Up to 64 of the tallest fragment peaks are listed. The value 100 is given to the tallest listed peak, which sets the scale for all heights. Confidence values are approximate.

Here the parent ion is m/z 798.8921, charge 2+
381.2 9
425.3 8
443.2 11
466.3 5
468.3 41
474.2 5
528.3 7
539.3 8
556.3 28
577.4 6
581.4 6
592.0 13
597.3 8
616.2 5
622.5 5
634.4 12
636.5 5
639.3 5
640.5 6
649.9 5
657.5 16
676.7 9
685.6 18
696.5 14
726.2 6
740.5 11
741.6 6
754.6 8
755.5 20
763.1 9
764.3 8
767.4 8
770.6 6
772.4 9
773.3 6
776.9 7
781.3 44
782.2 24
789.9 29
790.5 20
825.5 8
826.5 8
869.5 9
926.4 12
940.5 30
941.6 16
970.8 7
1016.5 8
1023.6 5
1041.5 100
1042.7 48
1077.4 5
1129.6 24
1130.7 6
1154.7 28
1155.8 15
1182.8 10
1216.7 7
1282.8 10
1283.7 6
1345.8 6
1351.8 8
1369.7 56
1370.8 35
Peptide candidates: {"[+57.0215]-GISQITDEDISFSK": "65%"}
Peak assignments: 381.2 [y3]; 425.3 [b4-H2O]; 443.2 [b4]; 468.3 [y4]; 539.3 [b5-NH3]; 556.3 [b5]; 581.4 [y5]; 639.3 [b6-H2O]; 640.5 [b6-NH3]; 657.5 [b6]; 685.6 [y12^2+]; 696.5 [y6]; 754.6 [b7-H2O]; 755.5 [b7-NH3]; 772.4 [b7]; 789.9 [precursor-H2O^2+]; 825.5 [y7]; 940.5 [y8]; 941.6 [y8 M+1]; 1016.5 [b9]; 1023.6 [y9-H2O]; 1041.5 [y9]; 1042.7 [y9 M+1]; 1129.6 [b10]; 1130.7 [b10 M+1]; 1154.7 [y10]; 1155.8 [y10 M+1]; 1216.7 [b11]; 1282.8 [y11]; 1283.7 [y11 M+1]; 1345.8 [b12-H2O]; 1351.8 [y12-H2O]; 1369.7 [y12]; 1370.8 [y12 M+1]

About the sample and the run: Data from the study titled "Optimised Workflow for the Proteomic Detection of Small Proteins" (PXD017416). The analysed material came from Bacillus subtilis subsp. subtilis str. 168. Experimental condition: strain: 168 trp+; material: cells; extract: trypsin digest; method: LTQ Orbitrap Elite, CID. Enzyme: trypsin. These are CID spectra. MS2 resolution: low (0.5 m/z tolerance).